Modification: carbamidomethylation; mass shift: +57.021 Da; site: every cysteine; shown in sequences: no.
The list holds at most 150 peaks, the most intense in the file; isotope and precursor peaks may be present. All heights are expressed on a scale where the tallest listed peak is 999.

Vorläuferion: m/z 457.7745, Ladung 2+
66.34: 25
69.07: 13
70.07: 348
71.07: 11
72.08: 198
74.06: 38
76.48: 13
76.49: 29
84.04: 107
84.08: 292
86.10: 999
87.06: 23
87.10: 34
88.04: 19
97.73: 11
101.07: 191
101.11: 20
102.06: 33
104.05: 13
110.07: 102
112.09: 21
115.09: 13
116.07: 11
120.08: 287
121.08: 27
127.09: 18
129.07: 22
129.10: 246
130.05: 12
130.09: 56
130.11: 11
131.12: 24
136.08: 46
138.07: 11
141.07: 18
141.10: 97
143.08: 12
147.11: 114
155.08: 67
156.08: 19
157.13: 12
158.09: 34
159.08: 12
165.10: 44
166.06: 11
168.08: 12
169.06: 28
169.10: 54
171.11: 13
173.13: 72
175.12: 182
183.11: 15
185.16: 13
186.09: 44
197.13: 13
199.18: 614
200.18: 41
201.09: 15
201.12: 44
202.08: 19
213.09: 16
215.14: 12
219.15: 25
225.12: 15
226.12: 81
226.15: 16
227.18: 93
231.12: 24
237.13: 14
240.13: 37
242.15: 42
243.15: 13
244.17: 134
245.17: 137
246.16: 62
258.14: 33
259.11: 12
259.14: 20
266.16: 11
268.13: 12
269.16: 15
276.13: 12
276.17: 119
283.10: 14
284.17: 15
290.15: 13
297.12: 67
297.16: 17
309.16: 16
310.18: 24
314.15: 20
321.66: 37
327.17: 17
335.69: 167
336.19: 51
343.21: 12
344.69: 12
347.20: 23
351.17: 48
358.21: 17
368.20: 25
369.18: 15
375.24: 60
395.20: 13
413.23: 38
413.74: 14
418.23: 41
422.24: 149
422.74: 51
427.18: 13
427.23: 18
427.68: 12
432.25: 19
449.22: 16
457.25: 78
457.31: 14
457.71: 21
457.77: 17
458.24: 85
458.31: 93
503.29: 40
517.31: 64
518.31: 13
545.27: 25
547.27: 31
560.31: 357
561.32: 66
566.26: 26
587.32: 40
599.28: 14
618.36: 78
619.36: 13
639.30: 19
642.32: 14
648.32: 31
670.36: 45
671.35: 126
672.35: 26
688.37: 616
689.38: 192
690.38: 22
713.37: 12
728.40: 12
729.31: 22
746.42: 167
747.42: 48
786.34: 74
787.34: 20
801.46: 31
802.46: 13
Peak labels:
175.12  y1 +R
276.17  y2 +T
375.24  y3 +V
503.29  y4 +Q
560.31  y5 +G
688.37  y6 +Q
344.69  y6++
801.46  y7 +I
227.18  b2 +LI
158.09  y1-NH3
259.14  y2-NH3
358.21  y3-NH3
243.15  y4-H2O++
670.36  y6-H2O
671.35  y6-NH3
335.69  y6-H2O++
199.18  a2
173.13  int VT-CO
183.11  int VT-H2O
186.09  int QG
201.12  int VT
242.15  int IQ
314.15  int QGQ
427.23  int IQGQ
72.08  immonium V
74.06  immonium T
84.04  immonium Q-NH3
86.10  immonium L/I
101.07  immonium Q
112.09  immonium R-NH3
87.10  immonium L/I iso1
200.18  a2 iso1
336.19  y6-H2O++ iso1
561.32  y5 iso1
672.35  y6-NH3 iso1
689.38  y6 iso1
690.38  y6 iso2
802.46  y7 iso1
What it could be:
1. LIQGQVTR | 0.99
Modifications: none | Elemental formula: C39H71N13O12 | Calculated monoisotopic mass: 913.5345 Da | Error: -0.1 ppm | Explained intensity: 50% | Bond coverage: 7 of 7 | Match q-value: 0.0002

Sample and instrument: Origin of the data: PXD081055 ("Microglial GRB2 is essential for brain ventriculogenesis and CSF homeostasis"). Organism(s): Mus musculus. Whole brain lysed in RIPA, reduced, alkylated, chloroform/methanol precipitated, LysC/trypsin digested, C18 desalted; nanoLC (nanoACQUITY C18, 180 min gradient) on Q Exactive Plus, data-dependent top-20 HCD, label-free quantification. Experimental condition: material: whole brain; genotype: wild type (Grb2 fl/fl control). The proteins had been digested by trypsin. Instrument: Q Exactive Plus (fragmentation by HCD).